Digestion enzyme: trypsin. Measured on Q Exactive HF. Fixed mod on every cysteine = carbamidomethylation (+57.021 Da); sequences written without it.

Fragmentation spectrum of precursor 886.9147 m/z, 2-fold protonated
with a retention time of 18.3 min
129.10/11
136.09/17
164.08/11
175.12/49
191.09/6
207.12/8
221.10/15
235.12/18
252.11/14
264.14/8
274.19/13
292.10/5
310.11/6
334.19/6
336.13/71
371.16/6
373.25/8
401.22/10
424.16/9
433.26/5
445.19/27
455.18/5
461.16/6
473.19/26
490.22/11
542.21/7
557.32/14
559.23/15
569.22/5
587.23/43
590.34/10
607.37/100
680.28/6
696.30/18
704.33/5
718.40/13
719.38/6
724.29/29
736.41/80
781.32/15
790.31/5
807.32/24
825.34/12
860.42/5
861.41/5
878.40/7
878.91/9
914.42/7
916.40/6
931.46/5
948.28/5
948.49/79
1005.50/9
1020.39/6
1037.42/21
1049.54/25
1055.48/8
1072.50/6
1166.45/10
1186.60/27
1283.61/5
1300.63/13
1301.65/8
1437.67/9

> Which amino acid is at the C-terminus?
It is arginine (R).

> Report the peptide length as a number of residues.
15 amino acid residues.

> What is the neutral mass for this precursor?
It is 1771.815 Da, since (m/z − 1.00728) × 2 gives that value.

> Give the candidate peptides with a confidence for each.
  [Delta:H(2)C(2)]-HGDHNHTPDEPHVVR [fairly high, 90%]

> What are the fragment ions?
- 136.09: a1
- 164.08: b1
- 175.12: y1
- 207.12: internal-PH-CO
- 221.10: b2
- 235.12: internal-PH
- 252.11: internal-HN
- 274.19: y2
- 310.11: internal-GDH
- 334.19: internal-PHV
- 336.13: b3
- 373.25: y3
- 424.16: internal-GDHN
- 433.26: internal-PHVV
- 445.19: a4
- 455.18: b4-H2O
- 473.19: b4
- 490.22: internal-HNHT
- 559.23: a5
- 569.22: b5-H2O
- 587.23: b5
- 590.34: y5-NH3
- 607.37: y5
- 696.30: a6
- 718.40: y6-H2O
- 719.38: y6-NH3
- 724.29: b6
- 736.41: y6
- 807.32: b7-H2O
- 825.34: b7
- 878.40: p-NH3++
- 931.46: y8-NH3
- 948.49: y8
- 1020.39: b9-NH3
- 1037.42: b9
- 1049.54: y9
- 1166.45: b10
- 1186.60: y10
- 1283.61: y11-NH3
- 1300.63: y11

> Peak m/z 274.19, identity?
That's y2 at m/z 274.19, in other words the last 2 residues (VR), charge 1+.

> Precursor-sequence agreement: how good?
From the calculated m/z, 886.9142, an error of +0.5 ppm follows.